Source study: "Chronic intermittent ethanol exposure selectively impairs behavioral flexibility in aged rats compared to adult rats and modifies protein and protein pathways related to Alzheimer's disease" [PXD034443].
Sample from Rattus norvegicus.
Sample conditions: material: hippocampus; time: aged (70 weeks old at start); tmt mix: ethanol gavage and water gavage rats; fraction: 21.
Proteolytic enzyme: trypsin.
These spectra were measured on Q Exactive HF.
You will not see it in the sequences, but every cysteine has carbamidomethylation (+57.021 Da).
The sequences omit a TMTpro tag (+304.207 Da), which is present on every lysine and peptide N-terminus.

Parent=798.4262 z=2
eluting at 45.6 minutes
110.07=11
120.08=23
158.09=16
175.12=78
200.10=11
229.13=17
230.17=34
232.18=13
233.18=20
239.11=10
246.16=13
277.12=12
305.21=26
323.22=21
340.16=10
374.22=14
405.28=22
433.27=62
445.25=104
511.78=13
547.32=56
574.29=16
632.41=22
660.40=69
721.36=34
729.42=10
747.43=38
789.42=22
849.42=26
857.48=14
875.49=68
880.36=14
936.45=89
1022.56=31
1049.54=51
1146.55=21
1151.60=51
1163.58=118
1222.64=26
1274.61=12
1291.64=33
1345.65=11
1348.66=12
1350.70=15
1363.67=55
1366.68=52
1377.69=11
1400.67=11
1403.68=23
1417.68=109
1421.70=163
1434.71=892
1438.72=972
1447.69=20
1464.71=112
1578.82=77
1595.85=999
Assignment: QNLSQFEAQAR
Certainty: 99%
Next best: nothing close
PTMs: only the fixed ones
Monoisotopic mass: 1594.8388 Da
Matched intensity: 44%
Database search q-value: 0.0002
Neutral mass: 1594.838 Da
Fragment assignments: [(120.08, "immonium F"), (158.09, "y1-NH3"), (175.12, "y1"), (229.13, "y2-NH3"), (246.16, "y2"), (305.21, "whole tag"), (374.22, "y3"), (405.28, "a1"), (433.27, "b1"), (445.25, "y4"), (547.32, "b2"), (574.29, "y5"), (632.41, "a3"), (660.40, "b3"), (721.36, "y6"), (729.42, "b4-H2O"), (747.43, "b4"), (789.42, "precursor-H2O^2"), (849.42, "y7"), (857.48, "b5-H2O"), (875.49, "b5"), (936.45, "y8"), (1022.56, "b6"), (1049.54, "y9"), (1146.55, "y10-NH3"), (1151.60, "b7"), (1163.58, "y10"), (1222.64, "b8"), (1350.70, "b9"), (1595.85, "precursor")]